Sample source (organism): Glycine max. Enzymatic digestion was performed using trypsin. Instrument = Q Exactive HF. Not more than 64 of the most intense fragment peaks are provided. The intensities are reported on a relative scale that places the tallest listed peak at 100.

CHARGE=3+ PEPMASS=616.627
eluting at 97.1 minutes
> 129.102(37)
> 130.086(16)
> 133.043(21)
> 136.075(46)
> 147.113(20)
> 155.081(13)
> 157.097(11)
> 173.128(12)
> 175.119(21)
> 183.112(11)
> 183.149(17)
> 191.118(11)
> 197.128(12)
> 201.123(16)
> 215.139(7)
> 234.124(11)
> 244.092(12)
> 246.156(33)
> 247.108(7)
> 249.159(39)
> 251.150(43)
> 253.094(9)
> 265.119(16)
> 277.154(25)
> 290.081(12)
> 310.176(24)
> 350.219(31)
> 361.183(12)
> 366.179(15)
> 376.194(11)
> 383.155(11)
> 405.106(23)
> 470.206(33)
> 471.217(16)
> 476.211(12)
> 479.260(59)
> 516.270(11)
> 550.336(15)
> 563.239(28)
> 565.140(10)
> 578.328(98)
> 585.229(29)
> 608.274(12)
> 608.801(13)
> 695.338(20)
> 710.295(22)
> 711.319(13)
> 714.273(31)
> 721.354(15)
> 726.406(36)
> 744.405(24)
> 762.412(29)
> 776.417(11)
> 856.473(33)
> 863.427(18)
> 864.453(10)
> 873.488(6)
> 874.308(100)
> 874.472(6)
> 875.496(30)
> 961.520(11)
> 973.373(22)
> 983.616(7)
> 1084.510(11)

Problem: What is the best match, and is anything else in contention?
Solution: LHVEVPSLVC[Carbamidomethyl]EDC[Carbamidomethyl]YK
ID confidence: firm, 99%

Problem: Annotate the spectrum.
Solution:
874.308: y6
578.328: b5
479.260: b4
136.075: imm Y
251.150: b2
129.102: y1-18
470.206: y3
350.219: b3
714.273: y5
875.496: b8
585.229: y4
762.412: b7
744.405: b7-18
310.176: y2
405.106: internal-C[Carbamidomethyl]ED
973.373: y7
133.043: imm C(cam)
147.113: y1
130.086: y1-17
201.123: internal-SL
366.179: internal-HVE
550.336: a5
290.081: internal-C[Carbamidomethyl]E
173.128: internal-SL-28
197.128: internal-VP
183.112: internal-SL-18
565.140: internal-C[Carbamidomethyl]EDC[Carbamidomethyl]
Looks chimeric with: SELLHDPAFEFSDDAR, 3+, precursor 616.95. Ions: y1 175.119, y2 246.156, y3 361.183, y4 476.211, y5 563.239, b6 695.338, b8 863.427